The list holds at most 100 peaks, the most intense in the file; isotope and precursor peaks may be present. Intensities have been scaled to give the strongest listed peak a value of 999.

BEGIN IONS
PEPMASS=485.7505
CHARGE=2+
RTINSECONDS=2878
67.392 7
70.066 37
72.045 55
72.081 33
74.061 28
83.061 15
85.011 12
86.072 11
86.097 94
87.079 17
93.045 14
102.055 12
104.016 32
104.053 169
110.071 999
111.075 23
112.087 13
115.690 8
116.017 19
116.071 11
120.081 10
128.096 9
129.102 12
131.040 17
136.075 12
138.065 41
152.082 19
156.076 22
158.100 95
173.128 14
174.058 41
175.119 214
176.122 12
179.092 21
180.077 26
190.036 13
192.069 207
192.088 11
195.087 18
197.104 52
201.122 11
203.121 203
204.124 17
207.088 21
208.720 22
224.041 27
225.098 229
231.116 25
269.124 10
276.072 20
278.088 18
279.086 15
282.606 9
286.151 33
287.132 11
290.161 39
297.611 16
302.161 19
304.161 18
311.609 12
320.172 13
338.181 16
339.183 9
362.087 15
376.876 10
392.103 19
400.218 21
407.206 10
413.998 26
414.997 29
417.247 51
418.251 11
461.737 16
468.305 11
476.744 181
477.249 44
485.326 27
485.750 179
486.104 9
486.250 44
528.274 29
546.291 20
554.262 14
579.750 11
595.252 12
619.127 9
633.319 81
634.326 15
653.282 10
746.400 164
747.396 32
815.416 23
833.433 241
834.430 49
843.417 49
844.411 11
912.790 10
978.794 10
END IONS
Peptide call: HSLSELER
Posterior probability: 0.99
Mods: none; Formula: C40H67N13O15; Precursor error: -1.6 ppm; Intensity explained: 62%; Cleavages seen: 7 of 7; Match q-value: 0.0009; Species: Mus musculus; Precursor neutral mass: 969.486 Da; Termini: one end was not made by the enzyme; Order not fixed by the main ion series: none
Assigned peaks: 86.097 imm L/I, 102.055 imm E, 110.071 imm H, 111.075 imm H 13C, 112.087 imm R-17, 173.128 internal SL-28, 175.119 y1, 176.122 y1 13C, 197.104 a2, 201.122 internal SL, 207.088 b2-18, 225.098 b2, 286.151 y2-18, 287.132 y2-17, 304.161 y2, 320.172 b3-18, 338.181 b3, 400.218 y3-17, 407.206 b4-18, 417.247 y3, 418.251 y3 13C, 476.744 precursor-18^2, 477.249 precursor-18^2 13C, 485.750 precursor^2, 486.250 precursor^2 13C, 528.274 y4-18, 546.291 y4, 633.319 y5, 634.326 y5 13C, 746.400 y6, 815.416 y7-18, 833.433 y7, 834.430 y7 13C

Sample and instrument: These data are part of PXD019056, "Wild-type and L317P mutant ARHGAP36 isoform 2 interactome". The sample was prepared from Mus musculus. Experimental condition: strain: NIH-3T3; material: fibroblast cells; treatment: retroviral transduction of ARHGAP36-LAP; time: 24 hours after transduction; medium: DMEM with 10% calf serum; extract: LAP tandem affinity purification (anti-GFP and S-protein beads), on-bead digest. Protease for the digest: trypsin.